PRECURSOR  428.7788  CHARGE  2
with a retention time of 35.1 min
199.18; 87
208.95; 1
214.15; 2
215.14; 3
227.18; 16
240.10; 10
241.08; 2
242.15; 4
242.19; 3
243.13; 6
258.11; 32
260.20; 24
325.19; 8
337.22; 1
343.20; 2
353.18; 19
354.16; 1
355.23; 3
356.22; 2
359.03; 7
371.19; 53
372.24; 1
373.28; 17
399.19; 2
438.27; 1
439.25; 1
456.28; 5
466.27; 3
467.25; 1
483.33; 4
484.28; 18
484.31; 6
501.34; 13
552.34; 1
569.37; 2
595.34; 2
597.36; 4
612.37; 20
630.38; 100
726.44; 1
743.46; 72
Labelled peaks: 260.20 is y2 +LK, 373.28 is y3 +I, 501.34 is y4 +Q, 630.38 is y5 +E, 743.46 is y6 +I, 372.24 is y6++, 227.18 is b2 +II, 356.22 is b3 +E, 484.28 is b4 +Q, 597.36 is b5 +I, 242.19 is y2-H2O, 483.33 is y4-H2O, 484.31 is y4-NH3, 612.37 is y5-H2O, 726.44 is y6-NH3, 466.27 is b4-H2O, 467.25 is b4-NH3, 199.18 is a2, 456.28 is a4, 569.37 is a5, 214.15 is internal QI-CO, 215.14 is internal IE-CO, 240.10 is internal EQ-H2O, 242.15 is internal QI, 243.13 is internal IE, 258.11 is internal EQ, 353.18 is internal IEQ-H2O, 355.23 is internal QIL, 371.19 is internal IEQ
Candidate: IIEQILK, probability 0.99
Molecular formula: C40H73N9O11
Calculated monoisotopic mass: 855.5430 Da
Explained intensity: 95%
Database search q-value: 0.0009
Order not fixed by the main ion series: L6-K7

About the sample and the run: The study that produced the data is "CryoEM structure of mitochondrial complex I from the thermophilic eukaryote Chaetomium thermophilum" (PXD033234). Material from Thermochaetoides thermophila was analysed. Sample details: material: purified mitochondrial complex I. The proteins underwent trypsin digestion. Mass spectrometer: Orbitrap Fusion Lumos. Fragmentation method: HCD.